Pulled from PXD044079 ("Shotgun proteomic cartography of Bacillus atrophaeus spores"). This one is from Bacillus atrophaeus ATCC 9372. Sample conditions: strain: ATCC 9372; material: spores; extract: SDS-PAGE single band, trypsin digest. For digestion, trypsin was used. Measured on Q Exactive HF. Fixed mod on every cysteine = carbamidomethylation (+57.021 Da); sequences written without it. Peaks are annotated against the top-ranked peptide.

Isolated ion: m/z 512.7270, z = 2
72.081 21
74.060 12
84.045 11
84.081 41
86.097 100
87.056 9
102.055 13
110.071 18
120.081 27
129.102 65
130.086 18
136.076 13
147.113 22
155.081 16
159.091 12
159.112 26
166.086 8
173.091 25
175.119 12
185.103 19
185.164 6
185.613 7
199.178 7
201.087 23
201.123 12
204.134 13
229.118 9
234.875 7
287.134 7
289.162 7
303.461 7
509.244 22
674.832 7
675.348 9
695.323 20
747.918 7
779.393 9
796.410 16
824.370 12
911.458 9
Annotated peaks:
y_1 +R	175.119
y_2 +N	289.162
y_4 +GY	509.244
y_5 +W	695.323
y_6 +E	824.370
b_2 +AE	201.087
a_2	173.091
immonium E-H2O	84.045
immonium N	87.056
immonium E	102.055
immonium Y	136.076
immonium W	159.091
Top candidate: AEEWGYNR
Conf.: firm
Monoisotopic mass: 1023.4410 Da | Matched intensity: 26% | From protein: Alkanal monooxygenase (BATR1942_14975, A0ABN3ZI04) | Position in protein: 39-46 | Organism: Bacillus atrophaeus | Neutral mass: 1023.439 Da